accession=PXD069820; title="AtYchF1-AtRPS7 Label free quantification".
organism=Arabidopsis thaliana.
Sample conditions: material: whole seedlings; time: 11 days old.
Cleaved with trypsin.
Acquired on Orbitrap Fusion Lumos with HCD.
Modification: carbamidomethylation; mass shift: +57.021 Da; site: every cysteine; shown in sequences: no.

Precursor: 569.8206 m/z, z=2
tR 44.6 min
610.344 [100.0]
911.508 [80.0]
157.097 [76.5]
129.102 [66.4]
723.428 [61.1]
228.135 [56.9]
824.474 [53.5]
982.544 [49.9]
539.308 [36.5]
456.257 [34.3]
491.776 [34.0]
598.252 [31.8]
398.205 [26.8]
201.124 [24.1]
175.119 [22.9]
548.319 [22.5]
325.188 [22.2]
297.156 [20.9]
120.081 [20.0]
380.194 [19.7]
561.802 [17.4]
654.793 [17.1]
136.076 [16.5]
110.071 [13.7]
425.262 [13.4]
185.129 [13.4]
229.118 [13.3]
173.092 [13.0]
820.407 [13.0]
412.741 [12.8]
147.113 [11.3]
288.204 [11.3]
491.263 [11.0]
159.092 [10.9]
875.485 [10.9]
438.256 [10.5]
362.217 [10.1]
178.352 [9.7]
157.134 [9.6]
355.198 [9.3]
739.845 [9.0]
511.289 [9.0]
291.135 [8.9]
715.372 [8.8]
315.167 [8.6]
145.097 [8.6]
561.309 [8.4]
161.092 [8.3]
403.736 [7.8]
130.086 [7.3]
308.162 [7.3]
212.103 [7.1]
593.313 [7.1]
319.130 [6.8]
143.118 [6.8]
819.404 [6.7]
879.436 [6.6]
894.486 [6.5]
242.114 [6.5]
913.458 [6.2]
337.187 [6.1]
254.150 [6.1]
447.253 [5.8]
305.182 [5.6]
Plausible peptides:
  QVSDPRPAIR (50%)
  something unlisted (50%)
Peak assignments:
610.344 [100.0] (?)
911.508 [80.0] (y8+)
157.097 [76.5] (?)
129.102 [66.4] (?)
723.428 [61.1] (?)
228.135 [56.9] (b2+)
824.474 [53.5] (y7+)
982.544 [49.9] (?)
539.308 [36.5] (?)
456.257 [34.3] (y8++)
491.776 [34.0] (?)
598.252 [31.8] (?)
398.205 [26.8] (?)
201.124 [24.1] (?)
175.119 [22.9] (y1+)
548.319 [22.5] (?)
325.188 [22.2] (?)
297.156 [20.9] (b3-H2O+)
120.081 [20.0] (?)
380.194 [19.7] (?)
561.802 [17.4] (?)
654.793 [17.1] (?)
136.076 [16.5] (?)
110.071 [13.7] (?)
425.262 [13.4] (?)
185.129 [13.4] (?)
229.118 [13.3] (?)
173.092 [13.0] (?)
820.407 [13.0] (?)
412.741 [12.8] (y7++)
147.113 [11.3] (?)
288.204 [11.3] (y2+)
491.263 [11.0] (?)
159.092 [10.9] (?)
875.485 [10.9] (?)
438.256 [10.5] (?)
362.217 [10.1] (?)
178.352 [9.7] (?)
157.134 [9.6] (?)
355.198 [9.3] (?)
739.845 [9.0] (?)
511.289 [9.0] (?)
291.135 [8.9] (?)
715.372 [8.8] (?)
315.167 [8.6] (b3+)
145.097 [8.6] (?)
561.309 [8.4] (precursor-NH3++)
161.092 [8.3] (?)
403.736 [7.8] (y7-H2O++)
130.086 [7.3] (?)
308.162 [7.3] (?)
212.103 [7.1] (?)
593.313 [7.1] (?)
319.130 [6.8] (?)
143.118 [6.8] (?)
819.404 [6.7] (?)
879.436 [6.6] (?)
894.486 [6.5] (y8-NH3+)
242.114 [6.5] (?)
913.458 [6.2] (?)
337.187 [6.1] (?)
254.150 [6.1] (?)
447.253 [5.8] (y8-H2O++)
305.182 [5.6] (?)